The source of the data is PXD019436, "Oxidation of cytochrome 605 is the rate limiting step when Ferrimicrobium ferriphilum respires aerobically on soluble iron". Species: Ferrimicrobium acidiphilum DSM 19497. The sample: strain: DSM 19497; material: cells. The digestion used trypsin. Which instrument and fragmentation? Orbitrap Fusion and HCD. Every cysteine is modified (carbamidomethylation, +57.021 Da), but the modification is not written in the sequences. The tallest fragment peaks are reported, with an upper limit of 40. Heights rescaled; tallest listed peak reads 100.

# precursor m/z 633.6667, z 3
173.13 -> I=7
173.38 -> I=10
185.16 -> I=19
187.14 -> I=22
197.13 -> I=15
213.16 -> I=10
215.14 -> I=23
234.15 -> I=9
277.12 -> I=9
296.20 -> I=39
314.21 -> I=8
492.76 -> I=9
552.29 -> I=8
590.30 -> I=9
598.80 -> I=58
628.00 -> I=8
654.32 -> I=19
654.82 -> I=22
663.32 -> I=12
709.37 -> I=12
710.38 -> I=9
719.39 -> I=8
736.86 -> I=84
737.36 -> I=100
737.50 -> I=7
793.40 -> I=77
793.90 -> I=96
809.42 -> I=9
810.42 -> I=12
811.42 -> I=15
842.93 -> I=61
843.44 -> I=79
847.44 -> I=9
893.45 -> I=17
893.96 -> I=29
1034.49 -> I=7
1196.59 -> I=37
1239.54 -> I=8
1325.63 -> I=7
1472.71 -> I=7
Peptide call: LTVIFEPDHQTAEALSK (prob. 99%)
Modified residues: none
Molecular formula: C85H135N21O28
Calculated monoisotopic mass: 1897.9785 Da
Error: -0.1 ppm
Explained intensity: 89%
Bond coverage: 10 of 16
From protein: Histidine--tRNA ligase (hisS, A0A0D8FTV4)
Protein positions: 349-365
Protein's organism: Ferrimicrobium acidiphilum
Neutral mass: 1897.978 Da
Order not fixed by the main ion series: P7-D8, T11-L15, S16-K17
Fragment matches: int VI-CO 185.16; a2 187.14; b2-H2O 197.13; int VI 213.16; b2 215.14; y2 234.15; int FE 277.12; b3-H2O 296.20; b3 314.21; y9(2+) 492.76; y11(2+) 598.80; p-NH3(3+) 628.00; y12-H2O(2+) 654.32; y12-H2O(2+) M+1 654.82; y12(2+) 663.32; y7 719.39; y13(2+) 736.86; y13(2+) M+1 737.36; y14(2+) 793.40; y14(2+) M+1 793.90; y15(2+) 842.93; y15(2+) M+1 843.44; y8 847.44; y16(2+) 893.45; y16(2+) M+1 893.96; y11 1196.59; y12 1325.63; y13 1472.71